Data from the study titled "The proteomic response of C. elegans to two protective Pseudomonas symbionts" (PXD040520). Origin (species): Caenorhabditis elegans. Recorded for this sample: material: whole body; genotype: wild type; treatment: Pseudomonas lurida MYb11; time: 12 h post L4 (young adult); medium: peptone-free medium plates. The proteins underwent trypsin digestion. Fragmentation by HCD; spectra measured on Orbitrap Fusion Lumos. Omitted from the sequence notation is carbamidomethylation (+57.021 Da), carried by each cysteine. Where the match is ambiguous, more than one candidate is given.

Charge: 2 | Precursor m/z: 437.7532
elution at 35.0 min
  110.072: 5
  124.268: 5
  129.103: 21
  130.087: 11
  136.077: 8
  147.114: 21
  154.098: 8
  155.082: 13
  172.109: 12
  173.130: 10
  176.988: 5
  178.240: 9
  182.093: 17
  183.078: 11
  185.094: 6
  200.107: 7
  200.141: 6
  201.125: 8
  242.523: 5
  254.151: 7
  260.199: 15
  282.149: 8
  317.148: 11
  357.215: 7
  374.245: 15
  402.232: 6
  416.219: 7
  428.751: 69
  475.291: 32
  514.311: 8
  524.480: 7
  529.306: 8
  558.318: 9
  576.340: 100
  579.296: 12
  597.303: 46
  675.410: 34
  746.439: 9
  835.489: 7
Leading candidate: QAVTTNIK
P(correct): 99%
Formula: C37H67N11O13 | Monoisotopic mass: 873.4920 Da | Share of listed intensity explained: 78% | Backbone bonds with an ion: 7 of 7 | Order not shown by the fragments: none
Explained peaks: {"y1-H2O": 129.10, "y1-NH3": 130.09, "y1": 147.11, "a2": 172.11, "int(VT-CO)": 173.13, "b2-H2O": 182.09, "b2-NH3": 183.08, "b2": 200.11, "int(VT)": 201.13, "y2": 260.20, "b3-NH3": 282.15, "int(TTN)": 317.15, "y3-NH3": 357.22, "y3": 374.25, "int(VTTN)": 416.22, "prec-H2O^2+": 428.75, "y4": 475.29, "y5": 576.34, "b6-H2O": 597.30, "y6": 675.41, "y7": 746.44}